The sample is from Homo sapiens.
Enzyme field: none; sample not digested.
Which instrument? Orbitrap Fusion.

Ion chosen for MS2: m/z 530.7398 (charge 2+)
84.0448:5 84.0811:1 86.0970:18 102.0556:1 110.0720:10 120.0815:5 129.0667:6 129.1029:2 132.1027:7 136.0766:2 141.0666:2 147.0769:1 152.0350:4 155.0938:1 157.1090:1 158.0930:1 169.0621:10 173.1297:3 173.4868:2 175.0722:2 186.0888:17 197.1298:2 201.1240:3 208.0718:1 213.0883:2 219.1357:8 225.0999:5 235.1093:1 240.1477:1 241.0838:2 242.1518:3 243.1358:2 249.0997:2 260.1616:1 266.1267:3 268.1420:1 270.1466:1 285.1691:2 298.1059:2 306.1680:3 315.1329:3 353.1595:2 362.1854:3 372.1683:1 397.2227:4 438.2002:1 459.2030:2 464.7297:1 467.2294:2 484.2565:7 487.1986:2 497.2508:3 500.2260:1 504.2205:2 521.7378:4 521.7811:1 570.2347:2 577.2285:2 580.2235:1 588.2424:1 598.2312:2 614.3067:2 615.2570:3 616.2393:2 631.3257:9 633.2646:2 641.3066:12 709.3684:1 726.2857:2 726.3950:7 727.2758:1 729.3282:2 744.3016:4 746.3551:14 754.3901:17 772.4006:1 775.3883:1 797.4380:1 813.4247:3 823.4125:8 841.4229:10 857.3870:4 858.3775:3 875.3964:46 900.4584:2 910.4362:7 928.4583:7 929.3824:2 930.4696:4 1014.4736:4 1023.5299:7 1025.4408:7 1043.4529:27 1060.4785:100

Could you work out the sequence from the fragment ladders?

The 2+ precursor at m/z 530.7398 corresponds to a neutral mass of 1059.465 Da.

The y series goes from the C-terminus, and its starting value is water plus a proton (19.018):
y1 132.1027: +113.0849 = L/I
y2 260.1616: +128.0589 = Q
y3 397.2227: +137.0611 = H
y4 484.2565: +87.0338 = S
y5 631.3257: +147.0692 = F
y6 746.3551: +115.0294 = D
y7 875.3964: +129.0413 = E
End of the y ladder to MH+: 185.08 = a gap that could be A + N, or G + Q

The b series is read from the N-terminus and starts from a proton (1.007):
b2 186.0888: +185.0815 = a gap that could be A + N, or G + Q
b3 315.1329: +129.0441 = E
b5 577.2285: +262.0956 = a gap that could be D + F, or M + M
b? 929.3824: +352.1539 = a gap, not read here
From the last b ion to the whole peptide (MH+ - H2O): 113.08 = L/I

So far the sequence reads {185.0815}EDFSHQL, with masses in place of the unread parts. Any L could be I.

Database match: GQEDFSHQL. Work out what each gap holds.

The gap of 185.0815 is GQ, calculated 185.080.
Whole peptide: calculated 1059.462 Da, measured 1059.465.

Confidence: 99%
Explained peaks: 84.0448 E-H2O immonium, 86.0970 L/I immonium, 102.0556 E immonium, 110.0720 H immonium, 120.0815 F immonium, 132.1027 y1, 158.0930 a2, 169.0621 b2-NH3, 186.0888 b2, 242.1518 y2-H2O, 243.1358 y2-NH3, 260.1616 y2, 298.1059 b3-NH3, 315.1329 b3, 353.1595 int(SHQ), 372.1683 int(FSH), 397.2227 y3, 438.2002 y7^2, 467.2294 y4-NH3, 484.2565 y4, 487.1986 int(DFSH), 500.2260 int(FSHQ), 521.7378 precursor-H2O^2, 577.2285 b5, 631.3257 y5, 729.3282 y6-NH3, 746.3551 y6, 857.3870 y7-H2O, 858.3775 y7-NH3, 875.3964 y7, 929.3824 b8, 1060.4785 precursor
Apparently also in the isolation window: RQPDSGISSI/2 at m/z 530.28, with 219.1357 y2, 285.1691 b2, 306.1680 y3, 497.2508 b4, 641.3066 b6, 754.3901 b7, 775.3883 y8, 841.4229 b8, 928.4583 b9